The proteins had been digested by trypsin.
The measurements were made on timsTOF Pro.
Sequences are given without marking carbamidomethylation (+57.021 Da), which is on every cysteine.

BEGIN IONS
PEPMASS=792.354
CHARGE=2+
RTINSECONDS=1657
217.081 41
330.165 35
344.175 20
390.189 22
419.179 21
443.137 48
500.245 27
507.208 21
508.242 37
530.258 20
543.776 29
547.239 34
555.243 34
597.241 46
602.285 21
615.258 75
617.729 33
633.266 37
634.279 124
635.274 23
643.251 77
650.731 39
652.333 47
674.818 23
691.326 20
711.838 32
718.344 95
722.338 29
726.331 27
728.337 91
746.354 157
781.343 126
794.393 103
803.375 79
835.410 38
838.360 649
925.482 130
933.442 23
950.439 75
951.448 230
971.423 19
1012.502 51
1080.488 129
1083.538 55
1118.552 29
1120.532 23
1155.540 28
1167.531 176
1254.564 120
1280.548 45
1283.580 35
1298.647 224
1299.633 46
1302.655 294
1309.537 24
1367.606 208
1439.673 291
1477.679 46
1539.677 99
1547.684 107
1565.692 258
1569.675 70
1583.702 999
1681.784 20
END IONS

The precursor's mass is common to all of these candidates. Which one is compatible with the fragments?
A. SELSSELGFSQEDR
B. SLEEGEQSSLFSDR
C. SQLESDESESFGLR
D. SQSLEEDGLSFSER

A. Matched b and y ions: 14 for A, 2 for B, 0 for C and 1 for D.

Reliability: 99%
Labelled peaks:
547.239	y4
634.279	y5
781.343	y6
838.360	y7
951.448	y8
1080.488	y9
1167.531	y10
1254.564	y11
217.081	b2
330.165	b3
633.266	b6
746.354	b7
803.375	b8
950.439	b9
933.442	y8-18
615.258	b6-18
728.337	b7-18
1583.702	parent